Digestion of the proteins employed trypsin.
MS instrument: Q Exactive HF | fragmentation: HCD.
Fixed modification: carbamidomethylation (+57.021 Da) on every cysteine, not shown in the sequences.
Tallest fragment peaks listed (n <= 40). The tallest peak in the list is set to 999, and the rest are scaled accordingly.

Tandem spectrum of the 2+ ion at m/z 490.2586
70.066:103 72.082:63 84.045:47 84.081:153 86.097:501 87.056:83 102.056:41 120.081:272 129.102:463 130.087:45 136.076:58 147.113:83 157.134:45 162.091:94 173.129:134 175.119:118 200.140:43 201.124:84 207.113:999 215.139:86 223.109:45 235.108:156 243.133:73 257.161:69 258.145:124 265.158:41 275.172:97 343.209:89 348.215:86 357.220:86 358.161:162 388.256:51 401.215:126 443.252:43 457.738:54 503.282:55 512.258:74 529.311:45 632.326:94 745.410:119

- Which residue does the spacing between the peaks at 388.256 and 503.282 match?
  Peak-to-peak difference 115.026; matches aspartate (D), residue mass 115.027.

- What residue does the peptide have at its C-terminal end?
  It is lysine (K).

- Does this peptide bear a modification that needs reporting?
  No, there is none to report.

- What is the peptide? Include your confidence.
  #1 SFLEDIQK (confidence 0.99)

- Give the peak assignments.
  a2 at 207.113, imm. L/I at 86.097, y1-H2O at 129.102, imm. F at 120.081, LED internal at 358.161, b2 at 235.108, imm. K-NH3 at 84.081, y2-NH3 at 258.145, y6 at 745.410, y2 at 275.172, y5 at 632.326, LE-CO internal at 215.139, y1 at 147.113, LE internal at 243.133, y2-H2O at 257.161, y4 at 503.282, y3 at 388.256, imm. E-H2O at 84.045, y1-NH3 at 130.087, imm. E at 102.056

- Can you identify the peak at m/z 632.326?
  The peak at m/z 632.326 comes from y5, that is, the last 5 residues (EDIQK), charge 1+.

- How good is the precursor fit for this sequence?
  The mass error is +0.4 ppm, as the calculated m/z is 490.2584.